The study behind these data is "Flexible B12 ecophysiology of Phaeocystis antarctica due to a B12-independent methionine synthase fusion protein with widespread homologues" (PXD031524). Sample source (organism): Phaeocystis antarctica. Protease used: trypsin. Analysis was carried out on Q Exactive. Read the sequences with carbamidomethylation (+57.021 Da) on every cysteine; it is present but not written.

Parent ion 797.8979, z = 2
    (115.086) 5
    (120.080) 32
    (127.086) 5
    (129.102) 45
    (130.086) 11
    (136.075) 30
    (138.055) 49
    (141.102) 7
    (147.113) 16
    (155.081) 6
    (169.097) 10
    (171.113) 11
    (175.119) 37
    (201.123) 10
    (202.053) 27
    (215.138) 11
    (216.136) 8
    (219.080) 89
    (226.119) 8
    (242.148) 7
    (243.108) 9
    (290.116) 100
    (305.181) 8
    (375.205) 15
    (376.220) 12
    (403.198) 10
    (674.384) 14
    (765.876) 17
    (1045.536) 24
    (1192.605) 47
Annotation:
147.113,y1 +K
305.181,y3 +SA
376.220,y4 +A
674.384,y7 +GQL
1045.536,y11
1192.605,y12 +F
219.080,b2 +AM[Oxidation]
290.116,b3 +A
403.198,b4 +I
129.102,y1-H2O
130.086,y1-NH3
201.123,y2-NH3
155.081,b2-CH4SO
226.119,b3-CH4SO
375.205,a4
242.148,int QL
243.108,int ANG
120.080,immonium F
Possible peptides:
1) AM[Oxidation]AIFDAANGQLASAK 99%
Mods: oxidation on M2; Theoretical neutral mass: 1593.7821 Da; Error: -0.5 ppm; Matched intensity: 68%; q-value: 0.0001; From protein: Uncharacterized protein (PANT1444_LOCUS5135, A0A7S0E9P0); Protein positions: 229-244; Protein's organism: Phaeocystis antarctica; Precursor neutral mass: 1593.781 Da; Order not fixed by the main ion series: A1-M2, D6-N9, G10-L12, S14-A15